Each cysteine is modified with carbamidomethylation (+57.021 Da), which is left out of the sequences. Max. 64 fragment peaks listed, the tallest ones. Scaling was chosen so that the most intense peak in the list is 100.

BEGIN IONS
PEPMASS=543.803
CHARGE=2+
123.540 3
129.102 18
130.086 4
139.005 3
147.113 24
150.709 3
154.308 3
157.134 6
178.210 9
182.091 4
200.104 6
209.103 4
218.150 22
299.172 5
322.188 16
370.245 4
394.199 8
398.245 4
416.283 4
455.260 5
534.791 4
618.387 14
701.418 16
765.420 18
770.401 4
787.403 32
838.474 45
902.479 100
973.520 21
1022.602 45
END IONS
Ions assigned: y1-18 (129.102) | y1-17 (130.086) | y1 (147.113) | a2 (157.134) | internal AH (209.103) | y2 (218.150) | b3 (322.188) | precursor-18^2 (534.791) | y6 (618.387) | y7-64 (701.418) | y7 (765.420) | b7 (770.401) | y8 (902.479) | y9 (973.520)
Proposed peptide: LAHM(ox)LSTVAK [99%]
Molecular formula: C47H83N13O14S | Theoretical neutral mass: 1085.5903 Da | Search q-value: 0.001 | Taxon: Trichoplusia ni | Precursor neutral mass: 1085.591 Da

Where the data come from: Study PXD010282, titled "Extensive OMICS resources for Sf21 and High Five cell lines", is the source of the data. The study covers Spodoptera frugiperda and Trichoplusia ni. Experimental condition: strain: High Five; material: cells; extract: tryptic peptides, high pH reversed-phase prefractionated; method: MaxQuant Andromeda peak list, HCD FTMS. Digestion was done with trypsin. Charge deconvolution was applied to those fragments whose charge was readable.